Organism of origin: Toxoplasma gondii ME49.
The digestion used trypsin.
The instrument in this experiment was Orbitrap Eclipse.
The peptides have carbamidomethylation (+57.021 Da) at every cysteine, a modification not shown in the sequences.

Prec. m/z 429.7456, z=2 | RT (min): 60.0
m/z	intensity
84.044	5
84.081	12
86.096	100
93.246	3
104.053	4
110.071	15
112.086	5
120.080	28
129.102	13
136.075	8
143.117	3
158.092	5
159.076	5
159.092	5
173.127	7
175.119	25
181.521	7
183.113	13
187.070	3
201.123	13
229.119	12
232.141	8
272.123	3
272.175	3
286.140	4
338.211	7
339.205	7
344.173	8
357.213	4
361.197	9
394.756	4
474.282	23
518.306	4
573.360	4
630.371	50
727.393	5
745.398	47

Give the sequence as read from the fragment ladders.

The precursor ion at m/z 429.7456 carries charge 2+, so its neutral mass is 857.477 Da.

Series: y; read from: C-terminus; start: water plus a proton (19.018):
y1 175.119: +156.101 = R
y2 361.197: +186.078 = W
y3 474.282: +113.085 = L/I
y? 630.371: +156.089 = a gap that fits R, or G + V (order open)
y? 745.398: +115.027 = D
Last y ion to MH+: 113.09 = L/I

Start at 1.007 (a proton) and follow the b series from the N-terminus:
b2 229.119: +228.112 = a gap that fits D + L/I, or E + V, or M + P (order open)
b3 286.140: +57.021 = G

Across the two ladders, b 286.140 to the complement of y 474.282: 99.07 = V

The peptide LDGVLWR is the match, with a theoretical mass of 857.476 Da. The steps do not tell L from I, so the letters chosen there are not shown by the ladders.

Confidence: firm, 99%
Marked peaks:
86.096: immonium L/I
630.371: y5
745.398: y6
175.119: y1
474.282: y3
201.123: a2
229.119: b2
361.197: y2
344.173: y2-NH3
158.092: y1-NH3
727.393: y6-H2O
112.086: immonium R-NH3
159.092: immonium W
286.140: b3
272.123: int(DGV)